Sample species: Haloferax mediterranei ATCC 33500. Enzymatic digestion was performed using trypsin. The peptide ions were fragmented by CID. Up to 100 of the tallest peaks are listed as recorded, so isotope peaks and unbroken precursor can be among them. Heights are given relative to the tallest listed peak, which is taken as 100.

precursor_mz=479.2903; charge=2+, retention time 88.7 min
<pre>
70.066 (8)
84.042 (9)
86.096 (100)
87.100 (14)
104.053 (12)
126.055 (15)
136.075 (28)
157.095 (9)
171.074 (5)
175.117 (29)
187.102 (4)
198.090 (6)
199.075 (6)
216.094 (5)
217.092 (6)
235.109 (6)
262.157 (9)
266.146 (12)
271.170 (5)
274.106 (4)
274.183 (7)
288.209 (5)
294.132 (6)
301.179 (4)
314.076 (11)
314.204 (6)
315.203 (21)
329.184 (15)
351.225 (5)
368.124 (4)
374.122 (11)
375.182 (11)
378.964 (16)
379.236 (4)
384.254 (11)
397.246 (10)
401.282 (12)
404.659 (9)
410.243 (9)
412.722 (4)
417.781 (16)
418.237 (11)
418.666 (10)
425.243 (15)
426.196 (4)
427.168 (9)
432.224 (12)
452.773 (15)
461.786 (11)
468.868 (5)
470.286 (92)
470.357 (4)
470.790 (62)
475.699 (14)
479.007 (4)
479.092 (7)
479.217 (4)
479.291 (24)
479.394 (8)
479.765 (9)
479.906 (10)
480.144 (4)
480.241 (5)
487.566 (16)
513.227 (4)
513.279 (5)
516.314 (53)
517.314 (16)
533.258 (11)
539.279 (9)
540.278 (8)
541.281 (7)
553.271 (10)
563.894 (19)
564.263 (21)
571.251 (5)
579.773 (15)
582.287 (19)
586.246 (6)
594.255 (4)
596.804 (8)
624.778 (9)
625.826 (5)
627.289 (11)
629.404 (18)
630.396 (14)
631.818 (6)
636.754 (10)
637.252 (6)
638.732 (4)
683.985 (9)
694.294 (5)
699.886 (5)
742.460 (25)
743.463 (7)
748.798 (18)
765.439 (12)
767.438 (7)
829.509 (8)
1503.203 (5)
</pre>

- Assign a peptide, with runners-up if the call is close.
  QSLLDLLR 99%

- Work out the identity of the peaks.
  175.117 = y1 | 288.209 = y2 | 401.282 = y3 | 516.314 = y4 | 629.404 = y5 | 315.203 = y5++ | 829.509 = y7 | 216.094 = b2 | 329.184 = b3 | 384.254 = y3-NH3 | 198.090 = b2-H2O | 199.075 = b2-NH3 | 425.243 = b4-NH3 | 539.279 = b5-H2O | 765.439 = b7-H2O | 470.286 = prec-H2O++ | 479.291 = prec++ | 86.096 = Imm-L/I | 87.100 = Imm-L/I iso1 | 470.790 = prec-H2O++ iso1 | 517.314 = y4 iso1

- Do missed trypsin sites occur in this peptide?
  The peptide contains none.